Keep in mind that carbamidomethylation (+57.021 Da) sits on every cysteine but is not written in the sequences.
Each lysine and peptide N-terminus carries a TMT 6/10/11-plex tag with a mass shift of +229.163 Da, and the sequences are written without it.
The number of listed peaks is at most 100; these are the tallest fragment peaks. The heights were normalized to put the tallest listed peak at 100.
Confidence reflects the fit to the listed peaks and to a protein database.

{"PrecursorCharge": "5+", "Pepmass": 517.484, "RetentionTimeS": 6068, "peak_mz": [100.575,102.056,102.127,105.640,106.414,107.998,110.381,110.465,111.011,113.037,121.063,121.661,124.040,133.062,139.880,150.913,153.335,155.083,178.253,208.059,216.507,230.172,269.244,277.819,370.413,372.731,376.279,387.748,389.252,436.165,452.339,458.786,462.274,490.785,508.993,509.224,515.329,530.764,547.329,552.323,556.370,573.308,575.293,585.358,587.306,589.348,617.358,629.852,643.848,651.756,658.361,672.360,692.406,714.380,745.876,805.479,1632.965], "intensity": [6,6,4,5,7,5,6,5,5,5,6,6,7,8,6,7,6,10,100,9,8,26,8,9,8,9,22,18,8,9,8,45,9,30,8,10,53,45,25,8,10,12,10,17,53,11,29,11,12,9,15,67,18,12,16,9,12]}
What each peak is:
376.279 y1
462.274 y5^2+
490.785 y6^2+
547.329 y7^2+
575.293 b3
530.764 b7^2+
587.306 b8^2+
643.848 b9^2+
672.360 b10^2+
745.876 b11^2+
458.786 y6-CH4SO^2+
515.329 y7-CH4SO^2+
102.056 imm E
230.172 cleaved tag
Peptide: TDEEARELLGM[+15.9949]LGM[+15.9949]PFRK (almost certain, 99%)
Modified residues: oxidation on M11 and oxidation on M14
Monoisotopic mass: 2582.3602 Da
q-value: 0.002
Protein: Large ribosomal subunit protein uL5 (rplE, B8G1X8)
Position in protein: 162-179

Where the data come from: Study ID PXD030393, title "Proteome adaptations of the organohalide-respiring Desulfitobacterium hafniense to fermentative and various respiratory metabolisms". This one is from Desulfitobacterium hafniense DCB-2. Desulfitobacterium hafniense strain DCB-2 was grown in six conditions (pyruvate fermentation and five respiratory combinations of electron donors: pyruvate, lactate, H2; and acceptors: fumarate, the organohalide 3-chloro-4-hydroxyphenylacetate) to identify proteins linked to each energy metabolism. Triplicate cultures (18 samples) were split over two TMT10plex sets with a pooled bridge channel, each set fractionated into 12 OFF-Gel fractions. Sample details: strain: DCB-2; material: cells; extract: OFF-Gel peptide fraction; fraction: 03. Protease for the digest: trypsin. Acquisition: HCD on Orbitrap Fusion Lumos.